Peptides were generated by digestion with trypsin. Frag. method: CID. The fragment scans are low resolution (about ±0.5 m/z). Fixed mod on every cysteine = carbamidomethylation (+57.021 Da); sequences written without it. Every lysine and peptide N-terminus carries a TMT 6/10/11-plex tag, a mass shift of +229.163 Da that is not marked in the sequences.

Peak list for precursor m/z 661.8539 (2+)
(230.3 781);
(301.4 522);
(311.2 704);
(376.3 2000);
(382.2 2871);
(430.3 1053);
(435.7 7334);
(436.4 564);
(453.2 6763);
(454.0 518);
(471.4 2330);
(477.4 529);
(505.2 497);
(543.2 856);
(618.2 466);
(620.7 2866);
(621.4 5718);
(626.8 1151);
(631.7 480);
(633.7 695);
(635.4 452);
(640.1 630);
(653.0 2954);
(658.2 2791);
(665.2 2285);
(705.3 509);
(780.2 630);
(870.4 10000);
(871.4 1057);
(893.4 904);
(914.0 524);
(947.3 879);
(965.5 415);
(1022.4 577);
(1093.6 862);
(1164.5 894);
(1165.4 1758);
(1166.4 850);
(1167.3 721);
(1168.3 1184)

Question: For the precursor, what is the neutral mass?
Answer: M = (m/z − 1.00728) × 2 = 1321.693 Da.

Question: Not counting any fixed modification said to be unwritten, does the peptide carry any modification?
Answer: Nope.

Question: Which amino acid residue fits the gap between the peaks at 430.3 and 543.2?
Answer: The difference is 112.9, which corresponds to leucine or isoleucine (L/I), residue mass 113.1.

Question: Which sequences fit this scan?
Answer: AELDCEK (prob. 99%)

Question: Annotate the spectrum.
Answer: 376.3: y1+, 430.3: b2+, 505.2: y2+, 543.2: b3+, 653.0: parent-H2O++, 658.2: b4+, 665.2: y3+, 780.2: y4+, 893.4: y5+, 947.3: b6+, 1022.4: y6+

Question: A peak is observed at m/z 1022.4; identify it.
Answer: The ion y6+ gives the peak at m/z 1022.4; it corresponds to the last 6 residues (ELDCEK), charge 1+.

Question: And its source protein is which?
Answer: Protein bicaudal D homolog 1 (Bicd1, Q8BR07), residues 389 to 395.

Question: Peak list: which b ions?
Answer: b2, b3, b4 and b6.